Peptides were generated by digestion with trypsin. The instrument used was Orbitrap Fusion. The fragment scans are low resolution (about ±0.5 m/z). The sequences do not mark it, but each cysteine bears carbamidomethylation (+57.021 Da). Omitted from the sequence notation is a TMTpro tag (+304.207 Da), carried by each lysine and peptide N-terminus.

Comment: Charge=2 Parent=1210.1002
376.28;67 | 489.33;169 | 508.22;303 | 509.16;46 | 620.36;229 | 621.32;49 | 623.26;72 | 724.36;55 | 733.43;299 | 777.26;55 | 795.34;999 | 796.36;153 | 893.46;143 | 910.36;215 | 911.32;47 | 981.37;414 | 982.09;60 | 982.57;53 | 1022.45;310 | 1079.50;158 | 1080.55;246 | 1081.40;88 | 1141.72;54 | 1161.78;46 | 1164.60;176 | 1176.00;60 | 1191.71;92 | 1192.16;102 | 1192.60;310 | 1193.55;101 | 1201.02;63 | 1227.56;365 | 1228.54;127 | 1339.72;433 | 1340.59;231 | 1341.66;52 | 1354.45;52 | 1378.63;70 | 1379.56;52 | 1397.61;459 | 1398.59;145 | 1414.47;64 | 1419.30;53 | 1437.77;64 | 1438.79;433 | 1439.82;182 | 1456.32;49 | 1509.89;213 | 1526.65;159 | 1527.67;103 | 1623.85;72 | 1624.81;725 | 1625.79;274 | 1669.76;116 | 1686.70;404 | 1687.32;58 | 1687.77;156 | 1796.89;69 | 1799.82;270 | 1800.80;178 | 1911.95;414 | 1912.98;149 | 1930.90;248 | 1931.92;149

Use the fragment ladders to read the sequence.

For the precursor at m/z 1210.1002 in charge state 2+, the neutral mass is 2418.186 Da.

In the y series, reading runs from the C-terminus and begins at water plus a proton (19.018):
y? 508.22: +489.20 = possibly G + K(+304.21)
y? 623.26: +115.04 = D
y? 724.36: +101.10 = T
y? 795.34: +70.98 = A
y? 910.36: +115.02 = D
y? 981.37: +71.01 = A
y? 1080.55: +99.18 = V
y? 1227.56: +147.01 = F
y? 1340.59: +113.03 = L/I
y? 1397.61: +57.02 = G
y? 1526.65: +129.04 = E
y? 1686.70: +160.05 = C(+57.02)
y? 1799.82: +113.12 = L/I
y? 1930.90: +131.08 = M
Between the last y ion and the whole peptide (MH+): 488.29 = possibly A + L/I, or P + S, after taking off the terminal +304.21

b ladder as read from the N-terminus, with a proton (1.007) as the base:
b1 376.28: +375.27 = A with the terminal +304.21
b2 489.33: +113.05 = L/I
b3 620.36: +131.03 = M
b4 733.43: +113.07 = L/I
b5 893.46: +160.03 = C(+57.02)
b? 1079.50: +186.04 = possibly W, or A + D, or E + G, or S + V
b? 1192.60: +113.10 = L/I
b? 1339.72: +147.12 = F
b? 1438.79: +99.07 = V
b? 1509.89: +71.10 = A
b? 1624.81: +114.92 = D
b? 1796.89: +172.08 = possibly A + T, or D + G
b? 1911.95: +115.06 = D
What remains between the final b ion and the whole peptide (MH+, less water)? 489.23 = possibly G + K(+304.21)

Putting the steps together: ALMLCEGLFVADATD<gap 489.20>. This is not a full sequence. Each L may be isoleucine.

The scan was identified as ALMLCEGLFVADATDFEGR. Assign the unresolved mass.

489.20: FEGR, 489.234 by calculation
The peptide's calculated mass is 2418.188 Da.

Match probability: 99%
Matched peaks:
795.34 y(7)
1624.81 b(12)
1397.61 y(13)
1438.79 b(10)
1339.72 b(9)
1911.95 b(15)
981.37 y(9)
1686.70 y(15)
1227.56 y(11)
1022.45 b(6) or y(18)++
1192.60 b(8)
508.22 y(4)
733.43 b(4)
1625.79 b(12) iso1
1799.82 y(16)
1930.90 y(17)
1080.55 y(10)
1340.59 y(12)
620.36 b(3)
910.36 y(8)
1509.89 b(11)
1439.82 b(10) iso1
1800.80 y(16) iso1
1164.60 a(8)
489.33 b(2)
1526.65 y(14)
1079.50 b(7)
796.36 y(7) iso1
1931.92 y(17) iso1
1912.98 b(15) iso1
1398.59 y(13) iso1
893.46 b(5)
1228.54 y(11) iso1
1669.76 y(15)-NH3
1527.67 y(14) iso1
1193.55 b(8) iso1
1081.40 y(10) iso1
623.26 y(5)
1796.89 b(14)
376.28 b(1)
1201.02 p-H2O++
724.36 y(6)
777.26 y(7)-H2O
1341.66 y(12) iso1
621.32 b(3) iso1
911.32 y(8) iso1
509.16 y(4) iso1